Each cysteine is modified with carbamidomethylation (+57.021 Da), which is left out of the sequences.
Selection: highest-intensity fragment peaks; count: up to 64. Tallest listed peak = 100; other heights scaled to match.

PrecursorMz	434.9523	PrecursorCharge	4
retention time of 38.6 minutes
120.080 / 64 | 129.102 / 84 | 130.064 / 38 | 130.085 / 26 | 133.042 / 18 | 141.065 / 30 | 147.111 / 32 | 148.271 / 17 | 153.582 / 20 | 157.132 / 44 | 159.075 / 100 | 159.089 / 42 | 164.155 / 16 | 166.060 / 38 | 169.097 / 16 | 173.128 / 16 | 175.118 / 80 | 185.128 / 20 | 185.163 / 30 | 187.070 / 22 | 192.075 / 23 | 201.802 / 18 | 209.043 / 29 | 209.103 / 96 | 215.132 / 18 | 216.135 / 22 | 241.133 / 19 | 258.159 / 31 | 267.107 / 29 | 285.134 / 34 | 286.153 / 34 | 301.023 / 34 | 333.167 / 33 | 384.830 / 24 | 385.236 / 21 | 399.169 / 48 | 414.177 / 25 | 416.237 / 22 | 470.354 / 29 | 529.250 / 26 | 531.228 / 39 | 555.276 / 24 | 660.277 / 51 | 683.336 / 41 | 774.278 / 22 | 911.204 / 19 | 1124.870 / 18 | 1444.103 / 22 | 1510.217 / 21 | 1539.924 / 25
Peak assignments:
| m/z | ion |
|---|---|
| 147.111 | y1 +K |
| 531.228 | y4 +HCS |
| 660.277 | y5 +E |
| 399.169 | y6++ +H |
| 529.250 | y8++ +IF |
| 187.070 | b2 +DA |
| 129.102 | y1-H2O |
| 130.085 | y1-NH3 |
| 216.135 | y2-H2O |
| 159.075 | a2 |
| 414.177 | FHE internal |
| 120.080 | imm. F |
| 133.042 | imm. C(cam) |
| 159.089 | imm. W |
Candidate sequences:
#1 DAAHWVIFHEHCSK [very likely, 90%]
Share of listed intensity explained: 36% | Cleavages seen: 6 of 13 | Observed mass: 1735.780 Da

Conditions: Sample organism: Nitrospira moscoviensis. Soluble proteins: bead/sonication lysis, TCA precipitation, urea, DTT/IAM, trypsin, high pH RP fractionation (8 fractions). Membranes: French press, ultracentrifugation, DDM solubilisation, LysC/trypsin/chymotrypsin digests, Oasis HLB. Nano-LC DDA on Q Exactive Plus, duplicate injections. Sample conditions: run type: fraction series; strain: M-1; genome: NZ_CP011801.1; material: cells; medium: NOB mineral salts medium with nitrite; setting: membrane bioreactor, steady state; extract: soluble protein fraction, high pH reversed-phase fractionated; fraction: high pH fraction 6. For digestion, trypsin was used.